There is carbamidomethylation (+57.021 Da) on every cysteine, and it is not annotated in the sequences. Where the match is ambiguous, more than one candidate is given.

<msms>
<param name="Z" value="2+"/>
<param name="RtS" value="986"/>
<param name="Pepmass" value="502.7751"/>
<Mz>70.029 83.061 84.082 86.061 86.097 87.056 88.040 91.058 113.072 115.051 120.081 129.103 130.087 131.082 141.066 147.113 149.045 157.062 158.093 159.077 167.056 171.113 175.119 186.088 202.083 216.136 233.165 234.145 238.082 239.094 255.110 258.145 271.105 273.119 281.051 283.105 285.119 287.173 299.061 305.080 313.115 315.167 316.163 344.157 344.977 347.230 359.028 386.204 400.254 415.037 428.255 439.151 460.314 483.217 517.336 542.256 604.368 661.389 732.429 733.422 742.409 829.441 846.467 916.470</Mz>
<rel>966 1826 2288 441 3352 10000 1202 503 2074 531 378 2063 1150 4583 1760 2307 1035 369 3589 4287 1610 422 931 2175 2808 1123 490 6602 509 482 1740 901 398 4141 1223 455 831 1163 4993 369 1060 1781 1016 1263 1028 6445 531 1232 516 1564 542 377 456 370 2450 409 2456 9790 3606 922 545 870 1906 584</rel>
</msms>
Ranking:
* ASNAGSGILSK (confidence 99%)
Modified residues: none
Chemical formula: C41H73N13O16
Explained intensity: 73%
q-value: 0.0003
Species: Sordaria macrospora
Measured neutral mass: 1003.536 Da
Stretches of unproven order: A1-S2
Peak assignments:
ion	m/z
y1	147.113
y2	234.145
y3	347.230
y4	460.314
y5	517.336
y6	604.368
y7	661.389
y8	732.429
y9	846.467
b2	159.077
b3	273.119
b4	344.157
y1-H2O	129.103
y1-NH3	130.087
y2-H2O	216.136
y9-NH3	829.441
y10-NH3	916.470
b2-H2O	141.066
b3-H2O	255.110
a2	131.082
a4	316.163
internal NA-CO	158.093
internal GI	171.113
internal NA	186.088
internal SN	202.083
internal SGI	258.145
internal GSGI	315.167
imm K-NH3	84.082
imm L/I	86.097
imm N	87.056

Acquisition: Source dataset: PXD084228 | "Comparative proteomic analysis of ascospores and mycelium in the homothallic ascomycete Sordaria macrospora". Species of origin: Sordaria macrospora. Experimental condition: genotype: wild type; medium: SWG medium. Digestion protease: trypsin. Fragmentation: HCD; instrument: Q Exactive HF.